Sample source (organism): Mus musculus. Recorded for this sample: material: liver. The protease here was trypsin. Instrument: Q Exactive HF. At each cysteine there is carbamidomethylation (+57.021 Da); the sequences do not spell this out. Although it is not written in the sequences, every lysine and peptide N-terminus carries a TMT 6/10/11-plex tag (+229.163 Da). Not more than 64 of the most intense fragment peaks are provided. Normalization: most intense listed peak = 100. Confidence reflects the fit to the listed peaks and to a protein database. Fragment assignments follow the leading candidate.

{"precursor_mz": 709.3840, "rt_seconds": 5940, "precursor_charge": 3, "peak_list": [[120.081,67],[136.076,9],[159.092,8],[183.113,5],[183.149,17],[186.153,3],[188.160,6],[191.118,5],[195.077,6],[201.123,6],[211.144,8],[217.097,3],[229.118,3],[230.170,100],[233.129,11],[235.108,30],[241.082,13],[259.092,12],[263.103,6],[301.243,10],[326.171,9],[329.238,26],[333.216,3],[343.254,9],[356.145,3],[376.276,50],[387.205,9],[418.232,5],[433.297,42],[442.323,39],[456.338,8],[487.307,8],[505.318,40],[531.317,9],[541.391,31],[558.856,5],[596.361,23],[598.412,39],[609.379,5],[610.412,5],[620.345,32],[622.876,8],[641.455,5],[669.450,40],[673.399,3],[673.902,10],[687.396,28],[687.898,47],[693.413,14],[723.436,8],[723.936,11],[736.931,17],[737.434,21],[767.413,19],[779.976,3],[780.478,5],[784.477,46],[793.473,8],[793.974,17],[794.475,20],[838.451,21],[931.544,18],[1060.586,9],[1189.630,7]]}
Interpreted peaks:
* 376.276 = y1
* 505.318 = y2
* 620.345 = y3
* 767.413 = y4
* 838.451 = y5
* 329.238 = b1
* 442.323 = b2
* 541.391 = b3
* 598.412 = b4
* 669.450 = b5
* 784.477 = b6
* 931.544 = b7
* 1060.586 = b8
* 1189.630 = b9
* 487.307 = y2-H2O
* 301.243 = a1
* 641.455 = a5
* 201.123 = int(EV-CO)
* 229.118 = int(EV)
* 235.108 = int(N[Deamidated]F-CO)
* 241.082 = int(EE-H2O)
* 259.092 = int(EE)
* 263.103 = int(N[Deamidated]F)
* 120.081 = F immonium
* 230.170 = tag ion
Interpretation: VLVGAN[Deamidated]FEEVAFDEK
Posterior probability: 99%
Competing matches: none close
Chemical formula: C92[13C]8H154N18[15N]2O30
Precursor mass error: -2.2 ppm
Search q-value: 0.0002
Protein's organism: Mus musculus
Stretches of unproven order: none